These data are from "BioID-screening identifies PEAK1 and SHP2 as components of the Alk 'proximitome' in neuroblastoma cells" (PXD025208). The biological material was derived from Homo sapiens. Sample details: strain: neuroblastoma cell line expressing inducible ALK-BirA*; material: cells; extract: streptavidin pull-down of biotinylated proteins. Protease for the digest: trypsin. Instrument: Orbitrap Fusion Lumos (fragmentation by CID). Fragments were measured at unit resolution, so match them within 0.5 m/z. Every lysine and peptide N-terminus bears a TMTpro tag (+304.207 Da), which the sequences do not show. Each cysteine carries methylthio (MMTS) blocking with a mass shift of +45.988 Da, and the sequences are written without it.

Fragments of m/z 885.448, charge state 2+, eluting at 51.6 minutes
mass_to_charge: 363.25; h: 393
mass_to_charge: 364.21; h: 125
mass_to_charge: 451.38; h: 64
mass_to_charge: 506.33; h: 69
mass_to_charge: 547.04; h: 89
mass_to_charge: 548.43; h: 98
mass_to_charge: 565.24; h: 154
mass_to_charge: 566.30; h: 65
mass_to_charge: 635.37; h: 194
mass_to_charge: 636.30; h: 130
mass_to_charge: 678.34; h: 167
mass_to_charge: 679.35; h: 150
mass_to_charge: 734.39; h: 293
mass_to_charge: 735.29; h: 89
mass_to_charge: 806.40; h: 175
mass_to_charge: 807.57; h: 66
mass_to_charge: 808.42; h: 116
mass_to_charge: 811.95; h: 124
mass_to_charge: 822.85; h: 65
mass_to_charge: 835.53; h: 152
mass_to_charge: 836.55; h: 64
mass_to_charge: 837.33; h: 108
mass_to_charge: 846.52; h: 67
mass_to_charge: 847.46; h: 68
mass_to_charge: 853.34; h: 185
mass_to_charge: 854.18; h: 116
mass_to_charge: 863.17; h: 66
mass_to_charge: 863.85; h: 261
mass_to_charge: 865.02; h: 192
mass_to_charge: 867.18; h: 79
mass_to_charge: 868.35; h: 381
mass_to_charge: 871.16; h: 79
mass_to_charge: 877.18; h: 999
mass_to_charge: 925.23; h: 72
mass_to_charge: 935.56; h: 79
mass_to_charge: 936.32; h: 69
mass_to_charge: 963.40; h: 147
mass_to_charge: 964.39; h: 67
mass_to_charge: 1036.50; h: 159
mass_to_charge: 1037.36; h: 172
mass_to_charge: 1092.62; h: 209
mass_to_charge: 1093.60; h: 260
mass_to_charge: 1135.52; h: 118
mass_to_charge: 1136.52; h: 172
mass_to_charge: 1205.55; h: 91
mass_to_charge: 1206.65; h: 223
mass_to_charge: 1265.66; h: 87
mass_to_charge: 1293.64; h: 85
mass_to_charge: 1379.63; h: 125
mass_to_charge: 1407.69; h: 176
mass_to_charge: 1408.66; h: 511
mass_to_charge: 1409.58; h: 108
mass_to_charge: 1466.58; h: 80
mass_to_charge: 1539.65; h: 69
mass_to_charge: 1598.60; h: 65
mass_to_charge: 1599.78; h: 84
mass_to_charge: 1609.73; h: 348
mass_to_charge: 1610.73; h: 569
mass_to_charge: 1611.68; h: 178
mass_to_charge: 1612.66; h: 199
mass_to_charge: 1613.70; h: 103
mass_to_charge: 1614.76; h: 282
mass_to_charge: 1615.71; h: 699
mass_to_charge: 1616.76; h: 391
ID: SNEVTQEISDSTR
Reliability: very high, 99%
Calculated monoisotopic mass: 1768.8764 Da
Intensity explained: 23%
Backbone bonds with an ion: 8 of 12
Protein: Mitogen-activated protein kinase kinase kinase kinase 3 (MAP4K3, Q8IVH8)
Residues: 845-857
Taxon: Homo sapiens
Fragment ions:
mass_to_charge: 363.25; h: 393; assignment: y3
mass_to_charge: 364.21; h: 125; assignment: unknown
mass_to_charge: 451.38; h: 64; assignment: unknown
mass_to_charge: 506.33; h: 69; assignment: b2
mass_to_charge: 547.04; h: 89; assignment: unknown
mass_to_charge: 548.43; h: 98; assignment: unknown
mass_to_charge: 565.24; h: 154; assignment: y5
mass_to_charge: 566.30; h: 65; assignment: y5 13C
mass_to_charge: 635.37; h: 194; assignment: b3
mass_to_charge: 636.30; h: 130; assignment: unknown
mass_to_charge: 678.34; h: 167; assignment: y6
mass_to_charge: 679.35; h: 150; assignment: unknown
mass_to_charge: 734.39; h: 293; assignment: b4
mass_to_charge: 735.29; h: 89; assignment: b4 13C
mass_to_charge: 806.40; h: 175; assignment: unknown
mass_to_charge: 807.57; h: 66; assignment: unknown
mass_to_charge: 808.42; h: 116; assignment: unknown
mass_to_charge: 811.95; h: 124; assignment: unknown
mass_to_charge: 822.85; h: 65; assignment: unknown
mass_to_charge: 835.53; h: 152; assignment: b5
mass_to_charge: 836.55; h: 64; assignment: b5 13C
mass_to_charge: 837.33; h: 108; assignment: unknown
mass_to_charge: 846.52; h: 67; assignment: unknown
mass_to_charge: 847.46; h: 68; assignment: unknown
mass_to_charge: 853.34; h: 185; assignment: unknown
mass_to_charge: 854.18; h: 116; assignment: unknown
mass_to_charge: 863.17; h: 66; assignment: unknown
mass_to_charge: 863.85; h: 261; assignment: unknown
mass_to_charge: 865.02; h: 192; assignment: unknown
mass_to_charge: 867.18; h: 79; assignment: unknown
mass_to_charge: 868.35; h: 381; assignment: unknown
mass_to_charge: 871.16; h: 79; assignment: unknown
mass_to_charge: 877.18; h: 999; assignment: unknown
mass_to_charge: 925.23; h: 72; assignment: unknown
mass_to_charge: 935.56; h: 79; assignment: unknown
mass_to_charge: 936.32; h: 69; assignment: unknown
mass_to_charge: 963.40; h: 147; assignment: b6
mass_to_charge: 964.39; h: 67; assignment: b6 13C
mass_to_charge: 1036.50; h: 159; assignment: y9
mass_to_charge: 1037.36; h: 172; assignment: unknown
mass_to_charge: 1092.62; h: 209; assignment: b7
mass_to_charge: 1093.60; h: 260; assignment: unknown
mass_to_charge: 1135.52; h: 118; assignment: y10
mass_to_charge: 1136.52; h: 172; assignment: unknown
mass_to_charge: 1205.55; h: 91; assignment: b8
mass_to_charge: 1206.65; h: 223; assignment: unknown
mass_to_charge: 1265.66; h: 87; assignment: unknown
mass_to_charge: 1293.64; h: 85; assignment: unknown
mass_to_charge: 1379.63; h: 125; assignment: unknown
mass_to_charge: 1407.69; h: 176; assignment: b10
mass_to_charge: 1408.66; h: 511; assignment: unknown
mass_to_charge: 1409.58; h: 108; assignment: unknown
mass_to_charge: 1466.58; h: 80; assignment: unknown
mass_to_charge: 1539.65; h: 69; assignment: unknown
mass_to_charge: 1598.60; h: 65; assignment: unknown
mass_to_charge: 1599.78; h: 84; assignment: unknown
mass_to_charge: 1609.73; h: 348; assignment: unknown
mass_to_charge: 1610.73; h: 569; assignment: unknown
mass_to_charge: 1611.68; h: 178; assignment: unknown
mass_to_charge: 1612.66; h: 199; assignment: unknown
mass_to_charge: 1613.70; h: 103; assignment: unknown
mass_to_charge: 1614.76; h: 282; assignment: unknown
mass_to_charge: 1615.71; h: 699; assignment: unknown
mass_to_charge: 1616.76; h: 391; assignment: unknown